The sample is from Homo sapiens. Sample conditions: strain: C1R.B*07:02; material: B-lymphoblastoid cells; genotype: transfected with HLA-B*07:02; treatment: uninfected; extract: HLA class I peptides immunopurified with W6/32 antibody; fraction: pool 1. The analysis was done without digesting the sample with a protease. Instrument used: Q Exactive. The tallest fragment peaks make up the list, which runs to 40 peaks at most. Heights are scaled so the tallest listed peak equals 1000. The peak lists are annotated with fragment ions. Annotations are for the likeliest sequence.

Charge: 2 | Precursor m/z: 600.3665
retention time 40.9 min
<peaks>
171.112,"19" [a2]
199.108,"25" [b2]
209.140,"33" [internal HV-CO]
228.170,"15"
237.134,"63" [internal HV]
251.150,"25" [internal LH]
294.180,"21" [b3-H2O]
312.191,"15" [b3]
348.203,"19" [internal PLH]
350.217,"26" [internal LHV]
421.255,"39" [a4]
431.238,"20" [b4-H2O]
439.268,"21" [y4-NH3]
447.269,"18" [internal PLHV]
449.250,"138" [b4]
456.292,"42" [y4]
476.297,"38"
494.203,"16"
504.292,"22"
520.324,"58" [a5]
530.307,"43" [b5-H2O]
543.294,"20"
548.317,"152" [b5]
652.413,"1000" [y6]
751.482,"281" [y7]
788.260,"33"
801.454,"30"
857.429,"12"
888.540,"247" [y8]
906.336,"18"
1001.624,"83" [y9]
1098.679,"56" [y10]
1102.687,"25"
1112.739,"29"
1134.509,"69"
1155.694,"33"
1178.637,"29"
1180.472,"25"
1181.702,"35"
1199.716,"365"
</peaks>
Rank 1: TPLHVPVPRAL
Confidence: secure
Alternatives: none
Modifications: none; Molecular formula: C56H94N16O13; Share of listed intensity explained: 75%; Bond coverage: 6 of 10; Residues the ladder does not order: P6-V7, P8-L11